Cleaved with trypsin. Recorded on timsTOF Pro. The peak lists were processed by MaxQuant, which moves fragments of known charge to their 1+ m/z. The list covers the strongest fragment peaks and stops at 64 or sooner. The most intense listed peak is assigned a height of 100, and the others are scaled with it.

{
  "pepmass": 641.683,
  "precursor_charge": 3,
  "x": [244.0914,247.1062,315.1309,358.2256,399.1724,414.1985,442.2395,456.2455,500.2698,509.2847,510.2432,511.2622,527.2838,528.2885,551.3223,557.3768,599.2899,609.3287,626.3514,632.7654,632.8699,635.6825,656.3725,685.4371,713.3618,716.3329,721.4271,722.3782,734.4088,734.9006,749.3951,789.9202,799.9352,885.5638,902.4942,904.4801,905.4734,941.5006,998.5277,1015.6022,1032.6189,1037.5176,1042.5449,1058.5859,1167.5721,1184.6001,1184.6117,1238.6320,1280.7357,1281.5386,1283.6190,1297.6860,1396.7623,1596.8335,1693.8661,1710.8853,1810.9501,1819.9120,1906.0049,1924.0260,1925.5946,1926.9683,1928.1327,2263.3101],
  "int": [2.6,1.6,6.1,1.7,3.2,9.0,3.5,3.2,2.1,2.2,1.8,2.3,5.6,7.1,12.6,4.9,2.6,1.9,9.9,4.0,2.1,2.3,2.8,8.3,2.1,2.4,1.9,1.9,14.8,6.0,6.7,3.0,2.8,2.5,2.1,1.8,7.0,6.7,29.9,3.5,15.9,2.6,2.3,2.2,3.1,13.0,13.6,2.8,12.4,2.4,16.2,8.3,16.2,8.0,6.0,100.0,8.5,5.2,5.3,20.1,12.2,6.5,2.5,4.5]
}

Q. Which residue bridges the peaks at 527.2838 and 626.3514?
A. Gap: 99.0676 | Match: valine (V) | Residue mass: 99.0684

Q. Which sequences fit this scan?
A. IVNEAVIWGGEVK[hydroxyisobutyryl]AHSK
Confidence: strong

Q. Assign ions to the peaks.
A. y15 at 1710.8853, y9 at 998.5277, y12 at 1396.7623, y13^2 at 734.4088, y10 at 1184.6001, b6 at 626.3514, internal VNEA at 414.1985, y11 at 1297.6860, y14 at 1596.8335, y16^2 at 905.4734, y8 at 941.5006, internal NEA at 315.1309, y15-NH3 at 1693.8661, b5 at 527.2838, y4 at 442.2395, b4 at 456.2455, y10-NH3 at 1167.5721, y14-H2O^2 at 789.9202, y5 at 656.3725, internal NE at 244.0914, p-H2O^3 at 635.6825, internal GEVK[hydroxyisobutyryl] at 500.2698, b6-NH3 at 609.3287, b7-H2O at 721.4271

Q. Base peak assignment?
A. What appears at m/z 1710.8853 is y15, namely the last 15 residues (NEAVIWGGEVKAHSK), charge 1+.

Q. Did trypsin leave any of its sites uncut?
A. Missed cleavages: none.

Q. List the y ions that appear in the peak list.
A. y4, y5, y8, y9, y10, y11, y12, y13, y14, y15 and y16.

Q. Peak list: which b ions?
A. b4, b5 and b6.